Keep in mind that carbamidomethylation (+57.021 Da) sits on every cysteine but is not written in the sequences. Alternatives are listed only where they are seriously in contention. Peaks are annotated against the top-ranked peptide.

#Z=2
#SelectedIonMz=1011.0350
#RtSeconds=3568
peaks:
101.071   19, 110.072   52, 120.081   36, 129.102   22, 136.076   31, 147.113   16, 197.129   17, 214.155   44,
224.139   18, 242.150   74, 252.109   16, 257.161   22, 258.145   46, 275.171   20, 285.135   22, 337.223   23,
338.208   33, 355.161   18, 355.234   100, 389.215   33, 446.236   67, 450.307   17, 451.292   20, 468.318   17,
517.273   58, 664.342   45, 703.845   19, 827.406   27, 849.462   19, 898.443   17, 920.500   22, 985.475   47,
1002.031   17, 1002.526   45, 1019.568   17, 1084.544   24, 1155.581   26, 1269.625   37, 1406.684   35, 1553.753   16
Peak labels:
101.071	a1
110.072	Imm-H
120.081	Imm-F
129.102	y1-H2O
136.076	Imm-Y
147.113	y1
214.155	a2
224.139	b2-H2O
242.150	b2
252.109	internal HN
257.161	y2-H2O
258.145	y2-NH3
275.171	y2
285.135	internal FH
337.223	b3-H2O
338.208	b3-NH3
355.234	b3
389.215	y3
446.236	y4
450.307	b4-H2O
451.292	b4-NH3
468.318	b4
517.273	y5
664.342	y6
703.845	y13++
827.406	y7
849.462	b7-NH3
898.443	y8
920.500	b8-NH3
985.475	y9
1002.031	precursor-H2O++
1002.526	precursor-NH3++
1019.568	b9-NH3
1084.544	y10
1155.581	y11
1269.625	y12
1406.684	y13
1553.753	y14
Candidates:
#1 QLLLFHNAVSAYFAGNQK [confident]
PTMs: none
Precursor mass error: +1.2 ppm
Share of listed intensity explained: 97%
Order taken from the database: Q1-L2

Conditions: Species of origin: Homo sapiens. The sample: strain: HEK293; material: cells; method: SILAC labelling; fraction: 13. Peptides were generated by digestion with trypsin. The data were collected using HCD fragmentation.